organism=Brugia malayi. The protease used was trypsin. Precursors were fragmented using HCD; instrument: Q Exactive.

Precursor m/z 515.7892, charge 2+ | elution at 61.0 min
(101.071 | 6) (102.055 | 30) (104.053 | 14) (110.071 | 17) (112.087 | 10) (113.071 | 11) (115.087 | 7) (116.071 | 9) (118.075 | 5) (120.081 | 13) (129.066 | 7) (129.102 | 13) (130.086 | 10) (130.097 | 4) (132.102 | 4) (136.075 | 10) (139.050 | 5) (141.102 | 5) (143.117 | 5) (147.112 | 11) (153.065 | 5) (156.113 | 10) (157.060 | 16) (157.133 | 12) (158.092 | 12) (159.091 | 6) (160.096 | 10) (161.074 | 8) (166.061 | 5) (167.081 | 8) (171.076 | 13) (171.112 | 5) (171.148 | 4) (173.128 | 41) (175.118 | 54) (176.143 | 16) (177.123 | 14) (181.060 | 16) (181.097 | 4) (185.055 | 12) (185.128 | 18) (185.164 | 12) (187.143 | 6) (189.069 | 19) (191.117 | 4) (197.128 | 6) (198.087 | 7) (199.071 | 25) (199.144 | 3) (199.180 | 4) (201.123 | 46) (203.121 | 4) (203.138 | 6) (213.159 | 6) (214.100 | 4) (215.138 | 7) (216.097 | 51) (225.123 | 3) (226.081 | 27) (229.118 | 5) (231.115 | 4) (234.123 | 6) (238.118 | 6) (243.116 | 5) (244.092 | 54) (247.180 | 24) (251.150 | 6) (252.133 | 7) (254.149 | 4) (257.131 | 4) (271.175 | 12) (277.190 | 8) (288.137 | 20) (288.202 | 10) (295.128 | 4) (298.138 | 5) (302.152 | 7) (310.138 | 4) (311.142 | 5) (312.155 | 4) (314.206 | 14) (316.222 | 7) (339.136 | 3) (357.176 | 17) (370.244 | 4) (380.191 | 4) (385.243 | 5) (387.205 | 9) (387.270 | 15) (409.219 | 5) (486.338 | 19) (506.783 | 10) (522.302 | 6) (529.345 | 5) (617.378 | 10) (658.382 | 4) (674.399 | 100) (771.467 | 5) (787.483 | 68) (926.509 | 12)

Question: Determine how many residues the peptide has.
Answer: Peptide length = 9 residues.

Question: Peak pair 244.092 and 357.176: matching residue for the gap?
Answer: Peak-to-peak difference 113.084; matches leucine or isoleucine (L/I), residue mass 113.084.

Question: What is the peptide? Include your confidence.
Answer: NEIGMVVIR
Estimated probability: 99%
Alternatives: none in contention

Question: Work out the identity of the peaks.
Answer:
674.399	y6
787.483	y7
175.118	y1
244.092	b2
216.097	a2
102.055	immonium E
226.081	b2-H2O
288.137	internal GMV
486.338	y4
357.176	b3
387.270	y3
104.053	immonium M
158.092	y1-NH3
271.175	y2-NH3
506.783	precursor-H2O++
617.378	y5
288.202	y2
112.087	immonium R-NH3
387.205	internal GMVV
302.152	internal IGM
370.244	y3-NH3

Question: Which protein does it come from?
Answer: Small nuclear ribonucleoprotein G (bma-snr-7, A0A0I9N7Z1), residues 55 to 63.

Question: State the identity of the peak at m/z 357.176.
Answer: The annotation at m/z 357.176 is b3, which stands for the first 3 residues (NEI), charge 1+.